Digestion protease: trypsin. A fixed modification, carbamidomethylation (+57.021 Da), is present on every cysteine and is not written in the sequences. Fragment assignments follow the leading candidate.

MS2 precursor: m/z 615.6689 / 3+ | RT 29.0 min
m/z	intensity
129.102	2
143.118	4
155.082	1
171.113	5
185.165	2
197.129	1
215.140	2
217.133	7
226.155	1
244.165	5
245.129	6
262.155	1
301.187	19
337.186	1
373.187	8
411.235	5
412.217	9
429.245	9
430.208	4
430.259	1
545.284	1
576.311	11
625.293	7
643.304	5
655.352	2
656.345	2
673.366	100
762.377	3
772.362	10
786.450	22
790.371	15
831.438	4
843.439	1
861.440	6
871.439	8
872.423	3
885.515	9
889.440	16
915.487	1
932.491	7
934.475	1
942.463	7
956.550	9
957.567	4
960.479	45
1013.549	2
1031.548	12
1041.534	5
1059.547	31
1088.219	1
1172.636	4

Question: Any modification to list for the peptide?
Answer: No, none.

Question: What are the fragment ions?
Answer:
673.37 y6
960.48 b8
1059.55 b9
786.45 y7
301.19 y3
889.44 b7
790.37 b6
1031.55 a9
576.31 y5
772.36 b6-H2O
412.22 y4-NH3
956.55 y9
885.52 y8
429.25 y4
373.19 int. PFQ
942.46 b8-H2O
217.13 int. PF-CO
625.29 b5-H2O
861.44 a7
245.13 int. PF
411.24 y4-H2O
244.17 y2
1041.53 b9-H2O
643.30 b5
171.11 int. VA
430.21 int. PFQG
1172.64 b10
143.12 int. VA-CO
762.38 a6
215.14 a2
129.10 y1-H2O
656.35 y6-NH3
226.16 y2-H2O
155.08 int. GP
337.19 y6^2+

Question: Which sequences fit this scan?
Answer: {"ELERDFVAVLPFQGPK": "secure, 99%"}

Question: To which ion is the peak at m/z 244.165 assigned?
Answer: m/z 244.165 is labelled y2, which refers to the last 2 residues (PK), charge 1+.

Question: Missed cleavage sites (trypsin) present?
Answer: 1 found, after R4.